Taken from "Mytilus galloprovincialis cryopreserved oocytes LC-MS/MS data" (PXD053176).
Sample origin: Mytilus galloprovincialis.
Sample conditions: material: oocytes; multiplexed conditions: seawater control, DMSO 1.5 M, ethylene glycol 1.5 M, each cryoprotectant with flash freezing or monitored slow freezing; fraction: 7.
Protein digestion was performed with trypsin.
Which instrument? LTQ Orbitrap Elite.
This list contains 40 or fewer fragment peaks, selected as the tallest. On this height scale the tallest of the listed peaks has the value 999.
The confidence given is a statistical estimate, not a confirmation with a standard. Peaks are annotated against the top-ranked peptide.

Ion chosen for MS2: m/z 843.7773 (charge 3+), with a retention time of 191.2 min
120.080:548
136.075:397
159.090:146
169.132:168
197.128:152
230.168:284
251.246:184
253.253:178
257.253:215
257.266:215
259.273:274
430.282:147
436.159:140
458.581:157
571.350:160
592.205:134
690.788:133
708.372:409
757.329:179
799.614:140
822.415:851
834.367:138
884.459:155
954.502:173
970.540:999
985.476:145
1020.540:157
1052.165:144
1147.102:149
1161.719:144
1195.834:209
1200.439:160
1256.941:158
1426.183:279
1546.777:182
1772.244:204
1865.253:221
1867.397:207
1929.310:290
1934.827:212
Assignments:
* 970.540 = y9
* 430.282 = b2
* 708.372 = b4
* 822.415 = b5
* 985.476 = b6
* 120.080 = immonium F
* 136.075 = immonium Y
* 230.168 = intact tag
Proposed peptides:
#1 [+229.1629]-SLYDNYSFQVIPVMGQVLAR - fairly confident
Theoretical neutral mass: 2528.3300 Da
Share of listed intensity explained: 40%
Cleavages seen: 5 of 19
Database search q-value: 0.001
Measured neutral mass: 2528.310 Da
Order taken from the database: S1-L2, Y3-D4, S7-I11, P12-R20